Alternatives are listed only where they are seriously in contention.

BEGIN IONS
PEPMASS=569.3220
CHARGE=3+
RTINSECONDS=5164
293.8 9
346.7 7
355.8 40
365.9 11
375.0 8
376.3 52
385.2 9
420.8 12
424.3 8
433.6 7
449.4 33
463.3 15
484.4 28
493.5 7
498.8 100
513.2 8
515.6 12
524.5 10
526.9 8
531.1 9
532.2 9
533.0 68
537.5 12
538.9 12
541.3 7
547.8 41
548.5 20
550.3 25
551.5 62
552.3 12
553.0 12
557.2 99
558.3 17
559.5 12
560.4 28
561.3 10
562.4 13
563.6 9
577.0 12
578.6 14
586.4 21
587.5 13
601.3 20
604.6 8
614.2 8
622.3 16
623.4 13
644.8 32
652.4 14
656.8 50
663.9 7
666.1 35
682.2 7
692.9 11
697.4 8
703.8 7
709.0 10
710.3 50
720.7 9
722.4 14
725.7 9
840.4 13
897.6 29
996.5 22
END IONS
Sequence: (+229.16)-LPTDLAGVC(+57.02)SSK(+229.16) (confidence 99%)
PTMs: a TMT 6/10/11-plex tag on the N-terminus, carbamidomethylation on C9 and a TMT 6/10/11-plex tag on K12
Calculated monoisotopic mass: 1704.9486 Da
Share of listed intensity explained: 38%
Backbone bonds with an ion: 7 of 11
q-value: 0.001
Source protein: Centriolar coiled-coil protein of 110 kDa (CCP110, O43303)
Organism: Homo sapiens
Order not fixed by the main ion series: L1-T3, D4-A6
Peak assignments: y4++ = 355.8, y1 = 376.3, b6++ = 420.8, y6++ = 433.6, b7++ = 449.4, y2 = 463.3, b8++ = 498.8, b3 = 541.3, y3 = 550.3, b10++ = 622.3, b11-H2O++ = 656.8, b11++ = 666.1, y4 = 710.3, b6 = 840.4, b7 = 897.6, b8 = 996.5

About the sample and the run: The sample comes from Homo sapiens. Sample details: fraction: 17. The digest was prepared with trypsin. The measurements used Orbitrap Fusion Lumos as the mass spectrometer and CID for fragmentation. Expect fragment mass errors of up to 0.5 m/z.